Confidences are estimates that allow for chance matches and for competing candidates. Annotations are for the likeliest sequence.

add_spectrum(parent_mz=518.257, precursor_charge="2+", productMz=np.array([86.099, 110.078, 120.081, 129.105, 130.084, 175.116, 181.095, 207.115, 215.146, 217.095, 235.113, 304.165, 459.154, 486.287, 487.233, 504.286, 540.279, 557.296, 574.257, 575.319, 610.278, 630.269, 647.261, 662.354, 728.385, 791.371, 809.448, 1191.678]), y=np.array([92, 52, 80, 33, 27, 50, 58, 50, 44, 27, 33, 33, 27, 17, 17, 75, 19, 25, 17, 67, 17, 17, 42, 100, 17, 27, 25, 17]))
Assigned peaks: 86.099 L/I immonium | 120.081 F immonium | 304.165 y2 | 504.286 y4 | 575.319 y5 | 662.354 y6
Sequences that fit:
#1 EPFSASIER 0.99
Modifications: none | Explained intensity: 40% | Bond coverage: 4 of 8 | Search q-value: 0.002 | Taxon: Bacillus subtilis | Order taken from the database: E1-F3, S6-I7, E8-R9

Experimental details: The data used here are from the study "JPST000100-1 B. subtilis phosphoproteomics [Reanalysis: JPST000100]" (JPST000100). Organism: Bacillus subtilis. Recorded for this sample: extract: phosphopeptide enrichment. enzyme=trypsin. Mass spectrometer used: TripleTOF 5600.